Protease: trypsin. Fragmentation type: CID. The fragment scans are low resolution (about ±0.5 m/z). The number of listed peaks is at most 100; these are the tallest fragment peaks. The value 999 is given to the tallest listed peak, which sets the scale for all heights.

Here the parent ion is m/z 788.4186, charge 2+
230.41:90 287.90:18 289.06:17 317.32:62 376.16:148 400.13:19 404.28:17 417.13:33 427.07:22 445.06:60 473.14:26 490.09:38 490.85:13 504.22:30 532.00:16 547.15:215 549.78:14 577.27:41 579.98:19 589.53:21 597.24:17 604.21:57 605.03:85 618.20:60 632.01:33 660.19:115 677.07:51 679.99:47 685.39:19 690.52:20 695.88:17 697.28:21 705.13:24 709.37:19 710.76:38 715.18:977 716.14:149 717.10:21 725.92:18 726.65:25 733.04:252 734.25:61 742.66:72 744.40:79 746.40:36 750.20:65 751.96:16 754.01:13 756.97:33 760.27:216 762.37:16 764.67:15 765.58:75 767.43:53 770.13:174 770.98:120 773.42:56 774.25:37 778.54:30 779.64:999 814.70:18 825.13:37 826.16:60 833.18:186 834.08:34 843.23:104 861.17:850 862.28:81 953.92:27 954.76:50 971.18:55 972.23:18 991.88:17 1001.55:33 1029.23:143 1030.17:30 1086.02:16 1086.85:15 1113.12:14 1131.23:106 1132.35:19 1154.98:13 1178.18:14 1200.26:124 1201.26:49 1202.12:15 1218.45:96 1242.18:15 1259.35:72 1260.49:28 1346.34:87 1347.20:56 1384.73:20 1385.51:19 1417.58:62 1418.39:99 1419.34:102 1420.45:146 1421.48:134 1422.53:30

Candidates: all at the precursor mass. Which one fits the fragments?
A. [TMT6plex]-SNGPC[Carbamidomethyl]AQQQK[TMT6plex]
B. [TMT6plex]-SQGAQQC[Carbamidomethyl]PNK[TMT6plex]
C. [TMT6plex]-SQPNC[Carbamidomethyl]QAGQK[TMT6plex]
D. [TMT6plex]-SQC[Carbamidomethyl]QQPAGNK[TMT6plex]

Candidate D. Matched b and y ion counts: 8 for A, 8 for B, 9 for C and 17 for D.

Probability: 99%
Fragment ions: 376.16 = y1, 417.13 = a2, 427.07 = b2-H2O, 445.06 = b2, 473.14 = y2-NH3, 490.09 = y2, 547.15 = y3, 605.03 = b3, 618.20 = y4, 697.28 = y5-H2O, 705.13 = a4, 715.18 = y5, 733.04 = b4, 779.64 = prec-H2O++, 826.16 = y6-NH3, 833.18 = a5, 843.23 = y6, 861.17 = b5, 862.28 = b5 13C, 1029.23 = b7, 1030.17 = b7 13C, 1131.23 = y8, 1132.35 = y8 13C, 1200.26 = b9, 1201.26 = b9 13C, 1259.35 = y9, 1260.49 = y9 13C